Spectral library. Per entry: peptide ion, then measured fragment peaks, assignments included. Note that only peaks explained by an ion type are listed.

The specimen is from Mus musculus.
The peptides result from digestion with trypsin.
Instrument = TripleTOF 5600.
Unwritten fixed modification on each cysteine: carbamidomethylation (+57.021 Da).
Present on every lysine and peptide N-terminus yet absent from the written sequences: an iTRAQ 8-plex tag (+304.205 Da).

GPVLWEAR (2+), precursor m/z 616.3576
175.119 95% = y(1)
246.154 100% = y(2)
362.235 41% = b(1)
561.276 38% = y(4)
671.445 66% = b(4)
674.373 43% = y(5)
870.471 76% = y(7)
986.563 64% = b(6)
Certainty: 99%

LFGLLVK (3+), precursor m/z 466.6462
305.211 20% = whole tag
390.299 15% = a(1)
417.297 9% = y(5) 2+
418.295 70% = b(1)
451.312 72% = y(1)
537.374 6% = a(2)
550.383 33% = y(2)
565.363 25% = b(2)
594.388 6% = a(3)
622.380 100% = b(3)
663.459 10% = y(3)
735.466 49% = b(4)
848.549 10% = b(5)
Certainty: 99%

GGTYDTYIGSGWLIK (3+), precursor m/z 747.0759
136.075 100% = Imm-Y
159.091 64% = Imm-W
244.108 12% = internal-GW
419.255 16% = b(2)
451.312 75% = y(1)
502.292 12% = b(3)-H2O
520.306 30% = b(3)
564.401 71% = y(2)
655.366 12% = a(4)
677.485 29% = y(3)
683.365 22% = b(4)
798.396 80% = b(5)
881.431 71% = b(6)-H2O
899.439 77% = b(6)
920.595 12% = y(5)
1044.488 12% = b(7)-H2O
1062.513 71% = b(7)
1064.635 14% = y(7)
1175.589 24% = b(8)
Certainty: 99%